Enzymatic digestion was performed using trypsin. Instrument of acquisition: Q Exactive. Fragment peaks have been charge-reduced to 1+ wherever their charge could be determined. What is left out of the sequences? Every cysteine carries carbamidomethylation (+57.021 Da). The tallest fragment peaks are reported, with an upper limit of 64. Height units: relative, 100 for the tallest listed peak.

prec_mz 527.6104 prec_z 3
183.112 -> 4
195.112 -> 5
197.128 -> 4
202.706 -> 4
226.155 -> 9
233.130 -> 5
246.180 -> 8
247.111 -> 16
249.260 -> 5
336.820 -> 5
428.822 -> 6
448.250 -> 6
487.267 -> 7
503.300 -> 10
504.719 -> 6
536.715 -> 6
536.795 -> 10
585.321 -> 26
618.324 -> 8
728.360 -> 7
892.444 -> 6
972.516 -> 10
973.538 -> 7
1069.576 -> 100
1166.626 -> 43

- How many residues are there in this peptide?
  14 residues long.

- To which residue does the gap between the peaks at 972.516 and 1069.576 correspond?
  Gap 97.060: proline (P), residue mass 97.053.

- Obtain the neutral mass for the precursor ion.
  1579.809 Da [(m/z − 1.00728) × 3].

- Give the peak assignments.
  {"b2-CH4SO": 183.112, "int(PP)": 195.112, "int(PK)": 226.155, "y2": 246.180, "b2": 247.111, "y4": 503.300, "y5": 618.324, "y8": 972.516, "y9": 1069.576, "y10": 1166.626}

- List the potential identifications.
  {"VM(+15.99)PAPPPKEN(+0.98)AWVK": "98%"}

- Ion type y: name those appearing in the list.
  y2, y4, y5, y8, y9 and y10.

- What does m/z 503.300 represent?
  m/z 503.300 = y4; the last 4 residues (AWVK), charge 1+.

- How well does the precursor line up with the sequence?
  Calculation gives m/z 527.6096, hence an error of +1.6 ppm.

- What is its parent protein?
  Eukaryotic translation initiation factor 4B (EIF4B, P23588), residues 473 to 486.